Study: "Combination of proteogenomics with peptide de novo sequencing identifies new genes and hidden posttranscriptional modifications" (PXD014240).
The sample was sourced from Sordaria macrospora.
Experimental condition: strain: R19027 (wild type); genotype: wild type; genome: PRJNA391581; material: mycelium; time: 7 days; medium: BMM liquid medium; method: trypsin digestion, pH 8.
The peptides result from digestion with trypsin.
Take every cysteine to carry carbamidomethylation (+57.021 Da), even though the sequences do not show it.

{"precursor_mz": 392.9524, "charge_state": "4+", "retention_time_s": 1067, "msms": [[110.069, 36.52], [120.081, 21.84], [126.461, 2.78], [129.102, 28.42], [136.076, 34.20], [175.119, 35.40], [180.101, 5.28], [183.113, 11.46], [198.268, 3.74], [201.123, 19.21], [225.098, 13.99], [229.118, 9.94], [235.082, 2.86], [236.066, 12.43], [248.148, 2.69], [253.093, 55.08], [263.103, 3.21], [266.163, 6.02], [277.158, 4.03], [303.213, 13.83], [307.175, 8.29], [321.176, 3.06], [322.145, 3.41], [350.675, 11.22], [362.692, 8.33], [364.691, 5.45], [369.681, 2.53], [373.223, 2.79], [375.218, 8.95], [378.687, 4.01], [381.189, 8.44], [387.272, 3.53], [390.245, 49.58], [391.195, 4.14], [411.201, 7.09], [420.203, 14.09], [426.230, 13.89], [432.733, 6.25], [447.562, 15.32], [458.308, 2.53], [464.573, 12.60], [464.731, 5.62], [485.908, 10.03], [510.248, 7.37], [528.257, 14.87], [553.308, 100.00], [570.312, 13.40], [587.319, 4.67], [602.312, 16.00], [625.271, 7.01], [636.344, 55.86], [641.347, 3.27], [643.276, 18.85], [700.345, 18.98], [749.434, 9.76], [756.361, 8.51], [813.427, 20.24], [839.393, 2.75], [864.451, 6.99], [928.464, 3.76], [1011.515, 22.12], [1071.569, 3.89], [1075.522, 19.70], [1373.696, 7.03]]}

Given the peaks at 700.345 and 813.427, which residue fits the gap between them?
The spacing comes out at 113.082. That corresponds to leucine or isoleucine (L/I), residue mass 113.084.

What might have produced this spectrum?
LDHKFDLM(ox)YSKR
Confidence: high, 99%
Runners-up: n/a

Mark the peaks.
110.069 [immonium H], 120.081 [immonium F], 136.076 [immonium Y], 175.119 [y1], 201.123 [a2], 225.098 [int DH-CO], 229.118 [b2], 253.093 [int DH], 263.103 [int FD], 266.163 [int HK], 277.158 [y4++], 303.213 [y2], 321.176 [b5++], 350.675 [y5++], 369.681 [b6-H2O++], 373.223 [y3-NH3], 378.687 [b6++], 381.189 [int DHK], 390.245 [y3], 391.195 [int KFD], 432.733 [y7-CH4SO++], 447.562 [y10+++], 464.731 [y7++], 485.908 [y11+++], 528.257 [int DHKF], 553.308 [y4], 570.312 [y9-CH4SO++], 602.312 [y9++], 636.344 [y5-CH4SO], 700.345 [y5], 749.434 [y6-CH4SO], 756.361 [b6], 813.427 [y6], 864.451 [y7-CH4SO], 928.464 [y7], 1075.522 [y8]

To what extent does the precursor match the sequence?
The deviation from the calculated m/z of 392.9527 is -0.8 ppm.